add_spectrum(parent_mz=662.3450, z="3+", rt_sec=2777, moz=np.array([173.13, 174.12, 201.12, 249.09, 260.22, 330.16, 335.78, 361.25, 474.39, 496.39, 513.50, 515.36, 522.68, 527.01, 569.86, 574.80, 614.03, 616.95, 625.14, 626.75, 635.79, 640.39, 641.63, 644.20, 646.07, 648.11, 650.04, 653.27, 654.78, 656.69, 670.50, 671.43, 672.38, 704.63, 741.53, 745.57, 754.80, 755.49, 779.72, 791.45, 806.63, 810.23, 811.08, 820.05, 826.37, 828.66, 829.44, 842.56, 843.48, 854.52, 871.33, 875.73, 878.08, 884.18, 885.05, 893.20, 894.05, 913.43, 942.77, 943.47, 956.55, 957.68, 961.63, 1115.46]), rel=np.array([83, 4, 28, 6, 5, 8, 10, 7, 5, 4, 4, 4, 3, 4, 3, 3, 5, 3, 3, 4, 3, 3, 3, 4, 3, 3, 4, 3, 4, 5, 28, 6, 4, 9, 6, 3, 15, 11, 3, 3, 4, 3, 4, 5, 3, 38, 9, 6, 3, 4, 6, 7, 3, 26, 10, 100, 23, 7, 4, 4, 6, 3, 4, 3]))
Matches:
- TVEFTVTNDNTAPVLTLK plus a sodium ion in place of a proton (+21.982 Da), site not determined	fairly confident
Precursor neutral mass: 1984.013 Da
Fragment assignments:
* 893.20 = y16 2+
* 173.13 = a2
* 828.66 = y15 2+
* 201.12 = b2
* 670.50 = y6
* 884.18 = y16-H2O 2+
* 754.80 = y14 2+
* 335.78 = y6 2+
* 704.63 = y13 2+
* 330.16 = b3
* 361.25 = y3
* 741.53 = y7
* 842.56 = y8
* 671.43 = y6 isotope
* 956.55 = y9
* 474.39 = y4
* 260.22 = y2
* 515.36 = b9 2+
* 843.48 = y8 isotope
* 957.68 = y9 isotope

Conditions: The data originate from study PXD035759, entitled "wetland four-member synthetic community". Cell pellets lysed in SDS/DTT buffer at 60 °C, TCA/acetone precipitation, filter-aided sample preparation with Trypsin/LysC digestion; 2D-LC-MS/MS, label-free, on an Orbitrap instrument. Sample details: organism: Ruminiclostridium cellulolyticum + Desulfovibrio vulgaris + Methanospirillum hungatei + Methanosaeta concilii; strain: H10 + Hildenborough + JF-1 + GP6; material: cells (quad-culture cell pellet); medium: modified VM medium with 10 g/L cellulose. The protein sample was treated with trypsin for digestion. Tandem mass spectra were obtained on LTQ Orbitrap Elite by means of HCD fragmentation. Fragments were measured at unit resolution, so match them within 0.5 m/z.